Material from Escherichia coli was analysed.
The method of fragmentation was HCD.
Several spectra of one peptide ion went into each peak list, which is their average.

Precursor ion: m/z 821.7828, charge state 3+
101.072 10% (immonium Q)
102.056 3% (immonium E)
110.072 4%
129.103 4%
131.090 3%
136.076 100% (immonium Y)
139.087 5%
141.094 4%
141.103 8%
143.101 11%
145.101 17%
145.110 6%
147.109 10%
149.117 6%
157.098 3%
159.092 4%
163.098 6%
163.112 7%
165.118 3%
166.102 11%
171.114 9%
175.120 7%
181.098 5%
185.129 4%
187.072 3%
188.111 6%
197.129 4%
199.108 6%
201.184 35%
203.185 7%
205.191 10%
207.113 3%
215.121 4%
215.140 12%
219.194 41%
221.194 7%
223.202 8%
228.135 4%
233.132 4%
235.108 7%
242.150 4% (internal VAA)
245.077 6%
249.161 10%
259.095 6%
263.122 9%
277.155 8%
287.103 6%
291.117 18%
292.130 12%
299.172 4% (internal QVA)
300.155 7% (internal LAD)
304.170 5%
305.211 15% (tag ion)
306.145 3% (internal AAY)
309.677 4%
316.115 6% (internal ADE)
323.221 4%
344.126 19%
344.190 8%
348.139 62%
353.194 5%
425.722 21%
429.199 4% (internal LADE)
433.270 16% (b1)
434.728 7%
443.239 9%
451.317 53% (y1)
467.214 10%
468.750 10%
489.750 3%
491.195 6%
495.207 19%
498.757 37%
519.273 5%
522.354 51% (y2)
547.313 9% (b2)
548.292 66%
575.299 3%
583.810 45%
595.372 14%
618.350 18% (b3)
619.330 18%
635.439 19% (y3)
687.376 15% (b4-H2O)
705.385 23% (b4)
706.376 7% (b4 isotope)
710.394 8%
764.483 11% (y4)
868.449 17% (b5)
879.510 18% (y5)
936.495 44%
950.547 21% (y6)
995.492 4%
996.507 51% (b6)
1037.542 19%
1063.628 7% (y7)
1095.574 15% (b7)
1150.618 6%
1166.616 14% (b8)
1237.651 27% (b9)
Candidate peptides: {"[iTRAQ8plex]-QNASYQVAAYLADEIAK[iTRAQ8plex]": 0.99}
Matched intensity: 40%
Backbone bonds with an ion: 16 of 16
Order taken from the database: none